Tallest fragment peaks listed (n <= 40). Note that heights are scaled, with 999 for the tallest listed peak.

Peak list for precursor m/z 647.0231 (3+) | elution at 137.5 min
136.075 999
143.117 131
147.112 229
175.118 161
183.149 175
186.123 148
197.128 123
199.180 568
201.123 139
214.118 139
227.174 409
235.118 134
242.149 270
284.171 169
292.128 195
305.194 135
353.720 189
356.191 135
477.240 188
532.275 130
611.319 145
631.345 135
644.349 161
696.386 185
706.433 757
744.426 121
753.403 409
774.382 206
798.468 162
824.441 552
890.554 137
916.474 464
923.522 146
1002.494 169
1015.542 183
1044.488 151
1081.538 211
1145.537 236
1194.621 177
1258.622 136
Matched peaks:
y1 +K: 147.112
y2 +H: 284.171
y6: 696.386
y7 +G: 753.403
y8 +A: 824.441
y12: 1194.621
b2 +VP: 197.128
b6: 631.345
b7 +I: 744.426
b9 +GD: 916.474
b10 +V: 1015.542
internal-SI: 201.123
internal-AIG: 242.149
internal-PSIYA: 532.275
immonium Y: 136.075
Ranked matches:
* VPSIYAIGDVVAGPMLAHK at M+1	0.90
Order not fixed by the main ion series: V1-P2, S3-A6, G8-D9, P14-A17

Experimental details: The sample was taken from Sparus aurata. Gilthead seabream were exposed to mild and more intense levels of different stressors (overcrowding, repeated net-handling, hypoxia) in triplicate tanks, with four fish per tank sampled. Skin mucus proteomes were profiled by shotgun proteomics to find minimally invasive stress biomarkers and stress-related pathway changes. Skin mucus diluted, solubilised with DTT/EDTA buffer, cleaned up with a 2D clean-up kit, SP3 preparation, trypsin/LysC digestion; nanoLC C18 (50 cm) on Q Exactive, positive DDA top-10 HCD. Recorded for this sample: material: skin mucus; treatment: hypoxia. Digestion was done with trypsin. Measurements were performed with Q Exactive as the instrument.